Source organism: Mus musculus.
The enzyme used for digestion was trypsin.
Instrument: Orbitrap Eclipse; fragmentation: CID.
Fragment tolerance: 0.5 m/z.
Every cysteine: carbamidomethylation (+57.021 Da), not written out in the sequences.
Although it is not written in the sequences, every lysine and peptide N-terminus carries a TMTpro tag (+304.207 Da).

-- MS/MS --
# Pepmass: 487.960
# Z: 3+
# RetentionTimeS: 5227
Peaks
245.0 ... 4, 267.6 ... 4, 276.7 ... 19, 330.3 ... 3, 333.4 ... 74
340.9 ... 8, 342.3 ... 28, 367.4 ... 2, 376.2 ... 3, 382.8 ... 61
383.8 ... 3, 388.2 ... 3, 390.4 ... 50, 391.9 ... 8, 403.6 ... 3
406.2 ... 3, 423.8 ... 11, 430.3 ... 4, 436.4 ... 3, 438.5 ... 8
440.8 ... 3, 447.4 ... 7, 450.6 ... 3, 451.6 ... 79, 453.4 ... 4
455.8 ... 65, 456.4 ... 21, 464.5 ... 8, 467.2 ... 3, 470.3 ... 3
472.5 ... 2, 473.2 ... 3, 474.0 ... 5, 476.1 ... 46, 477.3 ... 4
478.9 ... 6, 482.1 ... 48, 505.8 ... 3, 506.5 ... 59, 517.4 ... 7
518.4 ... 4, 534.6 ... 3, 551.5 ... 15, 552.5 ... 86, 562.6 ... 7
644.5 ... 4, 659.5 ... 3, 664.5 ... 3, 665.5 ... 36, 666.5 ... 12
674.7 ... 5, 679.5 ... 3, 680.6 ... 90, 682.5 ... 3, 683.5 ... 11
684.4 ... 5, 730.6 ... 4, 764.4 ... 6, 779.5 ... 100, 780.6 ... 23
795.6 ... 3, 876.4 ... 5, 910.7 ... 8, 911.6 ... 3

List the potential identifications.
FVEVMTK (very high)

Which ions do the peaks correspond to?
779.5: b4; 680.6: b3; 552.5: y2; 451.6: y1; 455.8: b5++; 390.4: b4++; 482.1: precursor-H2O+++; 342.3: y3++; 780.6: b4 isotope; 551.5: b2; 683.5: y3; 340.9: b3++; 391.9: y4++; 910.7: b5; 684.4: y3 isotope